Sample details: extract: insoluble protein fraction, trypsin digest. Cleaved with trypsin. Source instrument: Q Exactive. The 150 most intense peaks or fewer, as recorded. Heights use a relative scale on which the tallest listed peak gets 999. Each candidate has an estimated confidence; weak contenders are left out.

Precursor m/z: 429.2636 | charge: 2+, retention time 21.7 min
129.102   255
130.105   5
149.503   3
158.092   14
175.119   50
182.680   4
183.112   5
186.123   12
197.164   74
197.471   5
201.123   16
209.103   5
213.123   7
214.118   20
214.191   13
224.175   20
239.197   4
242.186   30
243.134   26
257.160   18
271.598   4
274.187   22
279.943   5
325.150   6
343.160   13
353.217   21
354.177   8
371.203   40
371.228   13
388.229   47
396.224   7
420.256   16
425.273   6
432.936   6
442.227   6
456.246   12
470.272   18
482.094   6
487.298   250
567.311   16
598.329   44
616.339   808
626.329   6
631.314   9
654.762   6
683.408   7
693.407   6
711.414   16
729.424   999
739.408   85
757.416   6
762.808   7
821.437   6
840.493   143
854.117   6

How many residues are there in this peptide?
The peptide has 7 residues.

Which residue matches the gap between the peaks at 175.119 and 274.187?
A difference of 99.068 is observed; it matches valine (V), residue mass 99.068.

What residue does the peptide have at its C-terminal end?
Arginine, written R.

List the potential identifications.
KLEVNVR [confident, 99%]

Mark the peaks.
729.424 y6; 616.339 y5; 487.298 y4; 175.119 y1; 388.229 y3; 598.329 y5-H2O; 371.203 y3-NH3; 242.186 b2; 243.134 internal-LE; 274.187 y2; 353.217 b3-H2O; 224.175 b2-H2O; 214.118 internal-VN; 470.272 y4-NH3; 257.160 y2-NH3; 711.414 y6-H2O; 420.256 precursor-H2O 2+; 567.311 b5-NH3; 158.092 y1-NH3; 371.228 b3; 214.191 a2; 343.160 internal-EVN; 456.246 internal-LEVN; 186.123 internal-VN-CO; 683.408 b6; 325.150 internal-EVN-H2O; 442.227 internal-EVNV

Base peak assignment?
Identity of m/z 729.424: y6 - the last 6 residues (LEVNVR), charge 1+.